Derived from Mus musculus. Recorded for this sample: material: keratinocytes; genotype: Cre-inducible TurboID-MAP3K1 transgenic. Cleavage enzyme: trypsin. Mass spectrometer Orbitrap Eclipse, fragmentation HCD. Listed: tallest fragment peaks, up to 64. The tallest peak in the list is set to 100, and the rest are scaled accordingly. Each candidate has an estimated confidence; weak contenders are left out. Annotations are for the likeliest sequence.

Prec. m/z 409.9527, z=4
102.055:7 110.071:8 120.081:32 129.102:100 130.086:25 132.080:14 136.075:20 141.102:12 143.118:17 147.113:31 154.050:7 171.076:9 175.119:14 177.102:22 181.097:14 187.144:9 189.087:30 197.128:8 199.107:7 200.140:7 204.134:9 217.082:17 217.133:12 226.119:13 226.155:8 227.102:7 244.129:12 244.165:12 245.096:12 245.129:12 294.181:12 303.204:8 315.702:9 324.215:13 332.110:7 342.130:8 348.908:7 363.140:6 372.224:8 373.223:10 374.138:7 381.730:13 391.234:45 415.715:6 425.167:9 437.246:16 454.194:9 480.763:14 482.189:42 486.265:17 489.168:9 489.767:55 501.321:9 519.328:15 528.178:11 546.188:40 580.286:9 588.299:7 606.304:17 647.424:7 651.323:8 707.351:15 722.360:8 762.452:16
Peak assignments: 129.102 y1-H2O, 489.767 y8²⁺, 391.234 y3, 482.189 b5-CH4SO, 546.188 b5, 120.081 Imm-F, 147.113 y1, 130.086 y1-NH3, 437.246 y7-H2O²⁺, 762.452 y6, 519.328 y4, 480.763 y8-H2O²⁺, 181.097 b2-CH4SO, 381.730 y6²⁺, 324.215 y5²⁺, 294.181 y2, 245.096 b2, 528.178 b5-H2O, 373.223 y3-H2O, 489.168 b4, 501.321 y4-H2O, 315.702 y5-NH3²⁺, 425.167 b4-CH4SO, 342.130 internal PED, 372.224 internal DKK, 374.138 b3, 647.424 y5, 102.055 Imm-E, 332.110 internal SED
Ranking: {"M[Oxidation]PEDGLSEDKKPFK": "confident, 99%"}
Chemical formula: C71H113N17O25S; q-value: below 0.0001; Taxon: Mus musculus; Measured neutral mass: 1635.782 Da